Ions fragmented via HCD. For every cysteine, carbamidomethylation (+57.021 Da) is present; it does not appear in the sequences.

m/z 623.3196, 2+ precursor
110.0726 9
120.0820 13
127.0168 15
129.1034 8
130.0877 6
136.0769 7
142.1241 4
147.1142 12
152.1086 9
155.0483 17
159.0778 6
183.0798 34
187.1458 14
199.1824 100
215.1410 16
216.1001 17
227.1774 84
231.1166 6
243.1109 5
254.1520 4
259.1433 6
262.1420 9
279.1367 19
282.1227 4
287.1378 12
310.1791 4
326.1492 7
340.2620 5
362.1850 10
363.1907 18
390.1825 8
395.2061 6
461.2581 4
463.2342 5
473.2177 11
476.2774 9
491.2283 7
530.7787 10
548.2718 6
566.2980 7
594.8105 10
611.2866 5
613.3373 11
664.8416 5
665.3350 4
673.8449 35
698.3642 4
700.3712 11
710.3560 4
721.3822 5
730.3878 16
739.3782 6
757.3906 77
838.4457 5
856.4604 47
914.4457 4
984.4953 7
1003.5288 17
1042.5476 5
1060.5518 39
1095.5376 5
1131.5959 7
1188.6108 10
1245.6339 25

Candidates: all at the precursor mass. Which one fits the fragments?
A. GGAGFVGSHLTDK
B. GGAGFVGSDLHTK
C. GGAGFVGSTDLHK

A, peptide GGAGFVGSHLTDK.

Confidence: 0.99
Matched peaks:
  147.11 y1
  262.14 y2
  363.19 y3
  476.28 y4
  613.34 y5
  700.37 y6
  757.39 y7
  856.46 y8
  1003.53 y9
  1060.55 y10
  530.78 y10++
  1131.60 y11
  566.30 y11++
  1188.61 y12
  594.81 y12++
  243.11 b4
  390.18 b5
  984.50 b11
  129.10 y1-H2O
  130.09 y1-NH3
  739.38 y7-H2O
  838.45 y8-H2O
  1042.55 y10-H2O
  362.19 a5
  1245.63 precursor
  282.12 int. GSH
  395.21 int. GSHL
  110.07 imm H
  120.08 imm F